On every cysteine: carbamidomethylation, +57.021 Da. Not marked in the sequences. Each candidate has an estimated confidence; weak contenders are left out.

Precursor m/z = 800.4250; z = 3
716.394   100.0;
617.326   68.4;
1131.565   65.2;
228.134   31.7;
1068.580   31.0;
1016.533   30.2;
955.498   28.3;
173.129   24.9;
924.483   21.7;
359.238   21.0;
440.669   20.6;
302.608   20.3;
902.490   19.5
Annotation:
228.134  b2+
359.238  y3+
617.326  y5+
716.394  y6+
902.490  y8+
955.498  b9+
1016.533  y10+
1068.580  b10+
1131.565  y11+
Best candidate: VQYTIHGGVLTVDGGSVVEELRA (fairly confident, 90%)
PTMs: none
Formula: C105H171N29O35
Calculated monoisotopic mass: 2398.2492 Da
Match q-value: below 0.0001
Protein: Dihydroorotase (pyrC, A0AAD3X5H9)
Protein positions: 412-434
Order taken from the database: V1-Q2, Y3-V9, T11-V12, S16-V17, L21-A23

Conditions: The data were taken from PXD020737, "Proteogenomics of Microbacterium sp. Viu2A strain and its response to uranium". Sample source (organism): Microbacterium sp. Digestion: trypsin. The measurements were made on Q Exactive HF.